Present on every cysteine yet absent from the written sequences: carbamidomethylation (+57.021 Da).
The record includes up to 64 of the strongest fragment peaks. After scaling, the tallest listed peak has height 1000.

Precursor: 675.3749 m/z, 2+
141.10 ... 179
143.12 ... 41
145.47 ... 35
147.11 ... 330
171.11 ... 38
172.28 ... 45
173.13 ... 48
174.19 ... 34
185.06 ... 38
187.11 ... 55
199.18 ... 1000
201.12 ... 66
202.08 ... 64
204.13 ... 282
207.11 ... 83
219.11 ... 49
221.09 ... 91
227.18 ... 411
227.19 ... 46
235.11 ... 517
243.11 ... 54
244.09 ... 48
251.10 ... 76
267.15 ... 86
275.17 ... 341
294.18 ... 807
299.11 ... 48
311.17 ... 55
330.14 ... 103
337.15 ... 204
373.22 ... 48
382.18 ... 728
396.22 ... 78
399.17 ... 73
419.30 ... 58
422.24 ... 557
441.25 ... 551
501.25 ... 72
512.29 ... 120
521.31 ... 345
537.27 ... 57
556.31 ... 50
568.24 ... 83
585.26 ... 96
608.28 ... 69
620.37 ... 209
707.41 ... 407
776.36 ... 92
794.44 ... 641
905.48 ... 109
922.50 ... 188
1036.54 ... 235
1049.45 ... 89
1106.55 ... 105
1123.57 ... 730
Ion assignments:
mz,ion
199.18,a2
1123.57,y11
794.44,y8
422.24,y4
227.18,b2
707.41,y7
521.31,y5
275.17,y3
147.11,y1
204.13,y2
1036.54,y10
620.37,y6
922.50,y9
905.48,y9-NH3
1106.55,y11-NH3
330.14,int(SNQ)
201.12,int(LS)
202.08,int(SN)
187.11,y2-NH3
243.11,int(NQ)
556.31,b5
219.11,int(FA)
173.13,int(LS-CO)
Shortlist:
- ILSNQSSVVFAGK, very high
Share of listed intensity explained: 58%
Backbone bonds with an ion: 11 of 12
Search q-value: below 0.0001
Order taken from the database: none

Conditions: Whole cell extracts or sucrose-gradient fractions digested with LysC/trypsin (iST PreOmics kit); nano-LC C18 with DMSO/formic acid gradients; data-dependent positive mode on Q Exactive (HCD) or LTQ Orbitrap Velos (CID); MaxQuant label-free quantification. Sample details: organism: Bdellovibrio bacteriovorus; material: cells; extract: whole cell extract; method: Q Exactive, HCD, 120 min gradient. The proteins were cleaved with trypsin. For these spectra the fragmentation method was HCD.